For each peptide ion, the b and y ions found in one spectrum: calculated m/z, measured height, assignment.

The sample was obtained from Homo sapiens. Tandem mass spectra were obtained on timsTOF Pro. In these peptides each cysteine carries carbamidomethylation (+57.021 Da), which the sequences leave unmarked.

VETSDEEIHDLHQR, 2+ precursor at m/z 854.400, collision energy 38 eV
417.198 ... 1000 <b4>, 553.320 ... 798 <y4>
918.490 ... 798 <y7>, 303.178 ... 727 <y2>
532.225 ... 727 <b5>, 440.236 ... 554 <y3>
790.310 ... 503 <b7>, 1040.453 ... 460 <b9>
1155.480 ... 460 <b10>, 661.268 ... 417 <b6>
805.406 ... 302 <y6>, 1047.533 ... 302 <y8>
668.347 ... 187 <y5>, 903.394 ... 158 <b8>

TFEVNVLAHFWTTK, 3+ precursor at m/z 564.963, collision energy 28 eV
722.883 ... 1000 <y12²⁺>, 723.364 ... 660 <b12²⁺>
410.211 ... 452 <y6²⁺>, 658.362 ... 408 <y11²⁺>
608.827 ... 364 <y10²⁺>, 796.417 ... 360 <y13²⁺>
535.287 ... 352 <y4>, 682.356 ... 296 <y5>
249.123 ... 276 <b2>, 1003.536 ... 260 <y8>
890.452 ... 220 <y7>, 819.415 ... 184 <y6>

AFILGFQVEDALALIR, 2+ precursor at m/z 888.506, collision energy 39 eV
288.203 ... 1000 <y2>, 502.302 ... 909 <b5>
401.287 ... 807 <y3>, 876.498 ... 608 <b8>
472.324 ... 591 <y4>, 656.445 ... 568 <y6>
585.408 ... 500 <y5>, 1005.540 ... 455 <b9>
445.281 ... 420 <b4>, 777.429 ... 403 <b7>
649.371 ... 392 <b6>, 900.515 ... 386 <y8>
1274.710 ... 386 <y11>, 1127.642 ... 381 <y10>
1331.732 ... 381 <y12>, 332.197 ... 239 <b3>
999.583 ... 193 <y9>, 1304.688 ... 148 <b12>
771.472 ... 136 <y7>